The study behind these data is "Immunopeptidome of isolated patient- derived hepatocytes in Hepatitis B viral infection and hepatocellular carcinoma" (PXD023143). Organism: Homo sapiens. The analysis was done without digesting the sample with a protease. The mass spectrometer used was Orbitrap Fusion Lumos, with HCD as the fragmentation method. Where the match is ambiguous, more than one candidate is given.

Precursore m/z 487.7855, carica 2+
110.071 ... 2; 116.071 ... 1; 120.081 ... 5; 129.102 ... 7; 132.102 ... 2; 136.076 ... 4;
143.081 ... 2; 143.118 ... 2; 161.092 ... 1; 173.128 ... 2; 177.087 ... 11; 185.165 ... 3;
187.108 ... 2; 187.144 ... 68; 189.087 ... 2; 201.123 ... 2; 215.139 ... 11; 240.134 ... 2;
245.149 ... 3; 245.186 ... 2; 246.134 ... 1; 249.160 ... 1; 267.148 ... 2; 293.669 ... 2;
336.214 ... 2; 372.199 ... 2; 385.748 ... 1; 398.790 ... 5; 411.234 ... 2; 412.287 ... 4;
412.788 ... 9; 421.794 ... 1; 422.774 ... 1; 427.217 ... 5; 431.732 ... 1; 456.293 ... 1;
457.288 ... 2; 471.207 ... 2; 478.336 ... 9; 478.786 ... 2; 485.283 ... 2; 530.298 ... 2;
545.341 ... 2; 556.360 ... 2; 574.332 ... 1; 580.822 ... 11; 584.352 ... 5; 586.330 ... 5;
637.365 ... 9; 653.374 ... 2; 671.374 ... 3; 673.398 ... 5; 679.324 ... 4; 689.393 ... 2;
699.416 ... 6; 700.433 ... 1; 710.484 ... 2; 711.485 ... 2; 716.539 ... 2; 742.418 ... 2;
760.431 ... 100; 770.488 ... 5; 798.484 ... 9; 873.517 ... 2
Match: TISQRIVSA [firm]
Mods: none
Chemical formula: C41H75N13O14
Explained intensity: 64%
Cleavages seen: 7 of 8
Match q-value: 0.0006
Protein match: Mitochondrial import receptor subunit TOM20 homolog (TOMM20, Q15388)
Peak assignments: {"173.128": "int. IS-CO", "177.087": "y2", "187.108": "int. VS", "187.144": "a2", "201.123": "int. IS", "215.139": "b2", "293.669": "b5²⁺", "372.199": "int. SQR", "456.293": "int. RIVS", "485.283": "int. ISQR", "545.341": "y5", "586.330": "b5", "673.398": "y6", "699.416": "b6", "742.418": "y7-H2O", "760.431": "y7", "770.488": "a7", "798.484": "b7", "873.517": "y8"}